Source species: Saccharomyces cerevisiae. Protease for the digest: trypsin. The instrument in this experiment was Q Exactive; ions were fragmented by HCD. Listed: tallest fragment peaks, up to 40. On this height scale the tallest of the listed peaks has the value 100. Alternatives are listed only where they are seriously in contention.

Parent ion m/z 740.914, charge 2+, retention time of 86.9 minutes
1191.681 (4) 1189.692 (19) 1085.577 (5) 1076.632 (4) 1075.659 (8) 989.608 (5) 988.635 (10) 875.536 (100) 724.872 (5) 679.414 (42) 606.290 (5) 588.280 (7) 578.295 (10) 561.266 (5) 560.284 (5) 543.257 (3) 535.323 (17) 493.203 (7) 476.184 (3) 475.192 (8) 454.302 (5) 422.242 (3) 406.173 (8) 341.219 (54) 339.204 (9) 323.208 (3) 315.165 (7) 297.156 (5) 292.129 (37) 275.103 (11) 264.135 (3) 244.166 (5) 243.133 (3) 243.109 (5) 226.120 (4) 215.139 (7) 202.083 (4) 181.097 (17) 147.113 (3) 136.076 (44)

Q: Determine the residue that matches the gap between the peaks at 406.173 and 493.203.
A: The residue mass of serine (S) is 87.032, which matches the gap of 87.030.

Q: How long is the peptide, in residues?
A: A total of 13 residues.

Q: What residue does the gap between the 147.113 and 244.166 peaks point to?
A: The residue matching the gap of 97.053 is proline (P), residue mass 97.053.

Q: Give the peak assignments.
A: 136.076: immonium Y, 147.113: y1, 202.083: int(NS), 226.120: int(PQ), 243.109: int(QN), 244.166: y2, 264.135: a2, 275.103: b2-NH3, 292.129: b2, 297.156: int(NSL-H2O), 315.165: int(NSL), 323.208: y3-H2O, 339.204: int(PQL), 341.219: y3, 406.173: b3, 422.242: int(PVPQ), 454.302: y4, 475.192: b4-H2O, 476.184: b4-NH3, 493.203: b4, 535.323: int(PVPQL), 578.295: a5, 588.280: b5-H2O, 606.290: b5, 679.414: y6, 875.536: y8, 1075.659: y10, 1189.692: y11

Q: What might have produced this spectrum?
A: YQNSLPVPQLPPK, 99%

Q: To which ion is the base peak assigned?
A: m/z 875.536 is identified as y8, representing the last 8 residues (PVPQLPPK), charge 1+.

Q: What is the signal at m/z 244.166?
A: m/z 244.166 corresponds to y2, i.e. the last 2 residues (PK), charge 1+.